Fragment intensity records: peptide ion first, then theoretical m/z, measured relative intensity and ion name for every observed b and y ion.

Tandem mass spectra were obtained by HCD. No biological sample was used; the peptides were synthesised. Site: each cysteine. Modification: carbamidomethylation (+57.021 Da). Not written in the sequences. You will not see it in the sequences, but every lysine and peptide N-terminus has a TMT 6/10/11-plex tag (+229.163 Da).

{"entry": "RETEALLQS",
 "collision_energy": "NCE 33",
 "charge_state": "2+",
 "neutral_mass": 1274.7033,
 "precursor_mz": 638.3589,
 "mz": [106.050, 234.108, 347.193, 373.206, 386.271, 408.724, 465.266, 515.314, 521.808, 585.838, 616.362, 745.404, 816.441, 929.525, 1042.609],
 "intensity": [2, 18, 5, 7, 2, 15, 52, 2, 65, 100, 5, 4, 8, 26, 26],
 "label": ["y1", "y2", "y3", "b4++", "b1", "b5++", "b6++", "b2", "b7++", "b8++", "b3", "b4", "b5", "b6", "b7"]}

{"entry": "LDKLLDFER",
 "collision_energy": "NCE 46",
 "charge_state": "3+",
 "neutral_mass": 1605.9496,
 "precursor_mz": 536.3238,
 "mz": [175.119, 226.119, 304.162, 343.254, 408.273, 451.230, 458.281, 464.815, 521.357, 566.257, 575.345, 578.871, 632.859, 652.405, 679.341, 716.926, 792.425],
 "intensity": [100, 5, 7, 13, 28, 88, 42, 23, 8, 11, 9, 60, 3, 2, 8, 3, 6],
 "label": ["y1", "y3++", "y2", "b1", "b3++", "y3", "b2", "b4++", "b5++", "y4", "y7++", "b6++", "y8++", "b7++", "y5", "b8++", "y6"]}

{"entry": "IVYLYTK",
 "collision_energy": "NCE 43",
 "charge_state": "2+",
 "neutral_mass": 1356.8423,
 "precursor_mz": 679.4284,
 "mz": [343.254, 376.276, 442.323, 477.323, 605.386, 640.387, 718.470, 753.471, 881.533, 916.534, 982.581, 1015.603],
 "intensity": [100, 43, 75, 44, 60, 43, 29, 21, 10, 23, 2, 17],
 "label": ["b1", "y1", "b2", "y2", "b3", "y3", "b4", "y4", "b5", "y5", "b6", "y6"]}

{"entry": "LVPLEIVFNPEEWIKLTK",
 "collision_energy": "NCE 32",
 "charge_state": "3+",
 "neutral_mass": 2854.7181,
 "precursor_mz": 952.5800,
 "mz": [343.254, 376.276, 442.323, 474.336, 477.323, 590.407, 623.918, 652.460, 688.439, 781.502, 801.487, 858.508, 894.586, 932.043, 947.665, 993.655, 1038.119, 1060.749, 1102.640, 1133.666, 1207.709, 1254.766, 1257.243, 1351.819, 1601.967],
 "intensity": [42, 14, 100, 6, 12, 13, 13, 5, 12, 16, 33, 10, 12, 11, 12, 12, 4, 6, 9, 4, 43, 7, 6, 5, 9],
 "label": ["b1", "y1", "b2", "y4++", "y2", "y3", "y6++", "b4", "y7++", "b5", "y9++", "y10++", "b6", "y11++", "y4", "b7", "y13++", "y5", "y14++", "b15++", "y16++", "b9", "y17++", "b10", "y9"]}

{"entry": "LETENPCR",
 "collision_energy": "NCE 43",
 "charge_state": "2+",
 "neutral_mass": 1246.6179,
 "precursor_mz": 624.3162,
 "mz": [175.119, 335.150, 343.254, 432.202, 472.297, 546.245, 573.345, 675.288, 702.387, 776.336, 816.430, 905.378, 913.483],
 "intensity": [100, 6, 52, 48, 56, 49, 32, 6, 55, 23, 46, 14, 2],
 "label": ["y1", "y2", "b1", "y3", "b2", "y4", "b3", "y5", "b4", "y6", "b5", "y7", "b6"]}

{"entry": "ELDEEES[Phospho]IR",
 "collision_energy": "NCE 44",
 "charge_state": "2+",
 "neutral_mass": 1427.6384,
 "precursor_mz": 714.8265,
 "mz": [175.119, 288.203, 359.213, 472.297, 587.324, 716.366, 845.409, 974.452],
 "intensity": [100, 30, 52, 19, 80, 37, 22, 5],
 "label": ["y1", "y2", "b1", "b2", "b3", "b4", "b5", "b6"]}

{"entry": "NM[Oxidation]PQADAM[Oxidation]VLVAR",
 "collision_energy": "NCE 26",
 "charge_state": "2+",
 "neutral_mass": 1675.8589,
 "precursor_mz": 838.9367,
 "mz": [175.119, 246.156, 344.213, 345.224, 458.309, 491.249, 667.334, 716.360, 775.449, 787.397, 890.476, 902.424, 961.514, 973.461, 1186.625, 1219.565, 1333.660, 1502.754],
 "intensity": [5, 1, 7, 2, 1, 13, 1, 2, 100, 2, 2, 13, 1, 1, 11, 1, 2, 1],
 "label": ["y1", "y2", "b1", "y3", "y4", "b2", "y12++", "b4", "y7", "b5", "y8", "b6", "y9", "b7", "y11", "b9", "y12", "b12"]}